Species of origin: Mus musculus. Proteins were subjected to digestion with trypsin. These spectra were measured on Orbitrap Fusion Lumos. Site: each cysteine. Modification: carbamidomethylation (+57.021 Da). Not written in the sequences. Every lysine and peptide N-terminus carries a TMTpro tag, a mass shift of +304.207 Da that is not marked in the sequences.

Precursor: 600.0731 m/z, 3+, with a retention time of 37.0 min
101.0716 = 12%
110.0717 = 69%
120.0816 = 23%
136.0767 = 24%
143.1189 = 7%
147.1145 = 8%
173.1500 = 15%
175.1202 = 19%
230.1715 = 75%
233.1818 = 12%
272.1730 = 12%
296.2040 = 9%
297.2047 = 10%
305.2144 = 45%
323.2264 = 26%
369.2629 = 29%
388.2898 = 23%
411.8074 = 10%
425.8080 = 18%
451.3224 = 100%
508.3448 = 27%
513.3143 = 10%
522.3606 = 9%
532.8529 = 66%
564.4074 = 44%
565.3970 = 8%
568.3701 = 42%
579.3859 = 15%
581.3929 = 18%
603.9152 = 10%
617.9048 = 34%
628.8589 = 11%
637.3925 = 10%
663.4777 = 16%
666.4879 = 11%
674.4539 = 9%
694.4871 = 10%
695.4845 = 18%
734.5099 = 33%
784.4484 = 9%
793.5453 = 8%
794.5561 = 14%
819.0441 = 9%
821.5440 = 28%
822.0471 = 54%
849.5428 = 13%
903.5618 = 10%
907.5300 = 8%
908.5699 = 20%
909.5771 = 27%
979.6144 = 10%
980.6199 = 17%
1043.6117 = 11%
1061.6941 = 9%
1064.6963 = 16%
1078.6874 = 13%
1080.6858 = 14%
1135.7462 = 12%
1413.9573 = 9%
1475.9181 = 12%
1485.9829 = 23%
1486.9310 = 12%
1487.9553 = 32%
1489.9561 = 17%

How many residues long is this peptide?
It has 8 residues.

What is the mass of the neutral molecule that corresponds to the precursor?
1797.197 Da, where the mass equals 3 times (m/z − 1.00728).

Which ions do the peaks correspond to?
451.32 = y1 +K, 564.41 = y2 +I, 663.48 = y3 +V, 734.51 = y4 +A, 849.54 = y5 +D, 1061.69 = y7 +IV, 369.26 = b1(2+) +K, 425.81 = b2(2+) +I, 1064.70 = b4 +VD, 532.85 = b4(2+), 1135.75 = b5 +A, 568.37 = b5(2+), 617.90 = b6(2+) +V, 674.45 = b7(2+) +I, 305.21 = tag ion

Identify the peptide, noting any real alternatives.
KIVDAVIK (prob. 0.99)

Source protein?
SWI/SNF-related matrix-associated actin-dependent regulator of chromatin subfamily A member 4 (Smarca4, Q3TKT4), residues 1431 to 1438.

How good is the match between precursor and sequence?
The m/z calculates to 600.0709, so the error is +3.6 ppm.